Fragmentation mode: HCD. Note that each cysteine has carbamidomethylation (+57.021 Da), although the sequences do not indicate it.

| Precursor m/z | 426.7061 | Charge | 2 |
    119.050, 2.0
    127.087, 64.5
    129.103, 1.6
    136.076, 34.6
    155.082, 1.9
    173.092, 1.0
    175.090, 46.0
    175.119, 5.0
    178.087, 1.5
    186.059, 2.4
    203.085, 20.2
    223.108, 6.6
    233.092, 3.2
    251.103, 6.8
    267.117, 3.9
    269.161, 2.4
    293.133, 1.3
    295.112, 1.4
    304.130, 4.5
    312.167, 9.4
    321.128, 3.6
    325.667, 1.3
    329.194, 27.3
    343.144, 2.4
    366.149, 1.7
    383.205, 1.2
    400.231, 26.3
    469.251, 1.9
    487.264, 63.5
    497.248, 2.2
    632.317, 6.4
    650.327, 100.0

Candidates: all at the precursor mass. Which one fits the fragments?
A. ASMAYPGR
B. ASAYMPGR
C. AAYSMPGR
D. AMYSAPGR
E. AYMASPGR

It's D: AMYSAPGR. Ion matches (b and y): 2 for A, 2 for B, 2 for C, 8 for D and 4 for E.

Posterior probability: 0.99
Labelled peaks: 175.119 y1+ +R; 329.194 y3+ +PG; 400.231 y4+ +A; 487.264 y5+ +S; 650.327 y6+ +Y; 325.667 y6++; 203.085 b2+ +AM; 366.149 b3+ +Y; 312.167 y3-NH3+; 383.205 y4-NH3+; 469.251 y5-H2O+; 632.317 y6-H2O+; 175.090 a2+; 127.087 internal-PG-CO; 155.082 internal-PG; 223.108 internal-YS-CO; 233.092 internal-YS-H2O; 251.103 internal-YS; 267.117 internal-MY-CO; 295.112 internal-MY; 136.076 imm(Y)